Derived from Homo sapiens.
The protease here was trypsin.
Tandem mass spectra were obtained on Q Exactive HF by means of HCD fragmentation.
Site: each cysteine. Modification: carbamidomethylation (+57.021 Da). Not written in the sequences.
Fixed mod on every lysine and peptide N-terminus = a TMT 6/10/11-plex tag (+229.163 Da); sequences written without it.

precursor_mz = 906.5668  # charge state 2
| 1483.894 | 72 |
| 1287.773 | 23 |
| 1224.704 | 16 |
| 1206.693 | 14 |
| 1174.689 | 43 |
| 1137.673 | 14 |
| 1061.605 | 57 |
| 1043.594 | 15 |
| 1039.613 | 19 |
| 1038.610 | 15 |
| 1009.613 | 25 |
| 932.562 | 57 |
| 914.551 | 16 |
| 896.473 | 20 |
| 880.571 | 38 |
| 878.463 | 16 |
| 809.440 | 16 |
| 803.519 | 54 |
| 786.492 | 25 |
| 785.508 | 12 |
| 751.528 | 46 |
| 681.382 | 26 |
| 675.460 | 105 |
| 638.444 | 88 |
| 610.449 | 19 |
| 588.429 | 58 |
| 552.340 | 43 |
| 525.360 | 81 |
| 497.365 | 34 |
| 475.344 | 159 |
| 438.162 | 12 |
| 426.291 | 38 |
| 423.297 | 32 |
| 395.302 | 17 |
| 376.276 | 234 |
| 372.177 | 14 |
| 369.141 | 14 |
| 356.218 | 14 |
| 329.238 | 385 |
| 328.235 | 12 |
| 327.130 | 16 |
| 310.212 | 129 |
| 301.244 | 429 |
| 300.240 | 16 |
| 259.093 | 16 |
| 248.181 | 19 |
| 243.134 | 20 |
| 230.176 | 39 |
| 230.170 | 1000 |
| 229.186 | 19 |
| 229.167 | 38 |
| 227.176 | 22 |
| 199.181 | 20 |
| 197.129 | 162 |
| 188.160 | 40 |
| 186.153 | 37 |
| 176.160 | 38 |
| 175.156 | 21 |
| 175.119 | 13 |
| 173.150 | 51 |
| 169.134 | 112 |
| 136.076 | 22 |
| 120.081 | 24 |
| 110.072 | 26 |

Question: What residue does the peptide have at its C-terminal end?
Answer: The residue is lysine (K).

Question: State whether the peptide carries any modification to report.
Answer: Negative.

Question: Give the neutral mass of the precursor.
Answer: Neutral mass = 2 × (m/z − 1.00728) = 1811.119 Da.

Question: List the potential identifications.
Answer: VPVLLEEQSIVK (99%)

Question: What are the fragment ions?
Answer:
int. PV-CO: 169.134
int. PV: 197.129
int. LL-CO: 199.181
int. LL: 227.176
tag ion: 230.170
int. LE: 243.134
int. EE: 259.093
a1: 301.244
int. PVL: 310.212
b1: 329.238
int. LLE: 356.218
int. LEE: 372.177
y1: 376.276
int. PVLL: 423.297
b2: 426.291
y2: 475.344
a3: 497.365
b3: 525.360
int. PVLLE: 552.340
y3: 588.429
a4: 610.449
b4: 638.444
y4: 675.460
int. PVLLEE: 681.382
b5: 751.528
y5-H2O: 785.508
y5-NH3: 786.492
y5: 803.519
b6: 880.571
y6-H2O: 914.551
y6: 932.562
b7: 1009.613
y7-H2O: 1043.594
y7: 1061.605
b8: 1137.673
y8: 1174.689
b9-H2O: 1206.693
b9: 1224.704
y9: 1287.773
y11: 1483.894